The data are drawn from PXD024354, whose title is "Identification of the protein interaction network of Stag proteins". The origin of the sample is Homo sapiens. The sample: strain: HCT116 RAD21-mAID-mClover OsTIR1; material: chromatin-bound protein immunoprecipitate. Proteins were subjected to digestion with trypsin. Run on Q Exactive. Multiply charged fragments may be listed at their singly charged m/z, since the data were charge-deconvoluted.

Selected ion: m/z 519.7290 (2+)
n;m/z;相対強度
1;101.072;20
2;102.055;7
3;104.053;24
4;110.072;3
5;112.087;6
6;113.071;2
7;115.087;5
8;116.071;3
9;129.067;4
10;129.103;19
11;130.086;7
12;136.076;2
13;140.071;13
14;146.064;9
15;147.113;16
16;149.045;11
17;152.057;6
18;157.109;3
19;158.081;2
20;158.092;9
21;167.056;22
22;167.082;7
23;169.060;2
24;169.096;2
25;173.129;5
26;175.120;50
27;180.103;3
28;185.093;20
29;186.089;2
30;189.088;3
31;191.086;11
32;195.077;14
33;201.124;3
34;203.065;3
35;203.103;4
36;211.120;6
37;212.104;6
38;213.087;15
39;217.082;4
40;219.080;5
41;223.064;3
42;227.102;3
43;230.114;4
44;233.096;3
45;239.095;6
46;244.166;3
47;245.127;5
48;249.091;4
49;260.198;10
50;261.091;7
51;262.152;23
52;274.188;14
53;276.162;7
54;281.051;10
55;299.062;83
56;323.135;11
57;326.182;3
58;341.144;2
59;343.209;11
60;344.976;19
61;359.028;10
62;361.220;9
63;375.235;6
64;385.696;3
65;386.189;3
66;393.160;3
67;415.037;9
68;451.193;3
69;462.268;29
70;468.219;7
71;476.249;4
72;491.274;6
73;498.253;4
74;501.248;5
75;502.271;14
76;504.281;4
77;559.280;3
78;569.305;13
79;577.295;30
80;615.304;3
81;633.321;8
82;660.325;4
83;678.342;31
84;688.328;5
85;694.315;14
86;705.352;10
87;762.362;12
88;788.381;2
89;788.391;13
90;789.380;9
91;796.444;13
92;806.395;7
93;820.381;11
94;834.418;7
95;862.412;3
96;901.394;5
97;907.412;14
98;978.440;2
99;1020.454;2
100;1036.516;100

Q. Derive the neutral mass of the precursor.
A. 1037.443 Da, obtained as 2 × (m/z − 1.00728).

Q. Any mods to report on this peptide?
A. No, none.

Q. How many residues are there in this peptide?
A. The peptide has 9 residues.

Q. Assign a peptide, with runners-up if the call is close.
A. MSDQTDSVR, 99%

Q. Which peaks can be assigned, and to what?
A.
- y1, 175.120
- y2, 274.188
- y3, 361.220
- y4, 476.249
- y5, 577.295
- y6, 705.352
- y7, 820.381
- y8, 907.412
- b2, 219.080
- y1-18, 157.109
- y1-17, 158.092
- y3-18, 343.209
- y4-17^2, 230.114
- y5-18, 559.280
- y6-17, 688.328
- a2, 191.086
- imm. Q, 101.072
- imm. M, 104.053
- imm. R-17, 112.087

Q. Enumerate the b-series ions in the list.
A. b2.

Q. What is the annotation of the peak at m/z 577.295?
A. m/z 577.295 is labelled y5, which refers to the last 5 residues (TDSVR), charge 1+.